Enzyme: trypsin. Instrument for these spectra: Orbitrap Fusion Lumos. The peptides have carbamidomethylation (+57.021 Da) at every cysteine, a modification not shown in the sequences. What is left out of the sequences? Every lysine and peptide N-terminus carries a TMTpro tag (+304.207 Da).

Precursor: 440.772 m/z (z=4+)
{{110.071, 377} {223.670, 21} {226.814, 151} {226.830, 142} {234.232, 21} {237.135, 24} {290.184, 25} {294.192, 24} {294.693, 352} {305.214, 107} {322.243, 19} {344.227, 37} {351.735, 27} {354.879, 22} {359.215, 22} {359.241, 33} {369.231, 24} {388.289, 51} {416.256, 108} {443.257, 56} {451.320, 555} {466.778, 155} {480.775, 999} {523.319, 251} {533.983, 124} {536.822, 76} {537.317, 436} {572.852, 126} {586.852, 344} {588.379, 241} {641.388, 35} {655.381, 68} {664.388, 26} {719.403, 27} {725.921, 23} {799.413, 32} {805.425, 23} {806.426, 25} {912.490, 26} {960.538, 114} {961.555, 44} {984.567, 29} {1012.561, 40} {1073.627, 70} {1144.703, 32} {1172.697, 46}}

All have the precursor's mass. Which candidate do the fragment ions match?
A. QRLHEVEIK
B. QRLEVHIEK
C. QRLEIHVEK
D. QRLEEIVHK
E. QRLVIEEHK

QRLEEIVHK, listed as D.

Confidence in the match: very high, 99%
Peak annotations:
110.071 imm. H
237.135 internal VH
294.693 y2^2
305.214 whole tag
344.227 y3^2
351.735 b3^2
416.256 b4^2
451.320 y1
480.775 b5^2
537.317 b6^2
586.852 b7^2
588.379 y2
655.381 b8^2
960.538 b5
1073.627 b6
1144.703 a7
1172.697 b7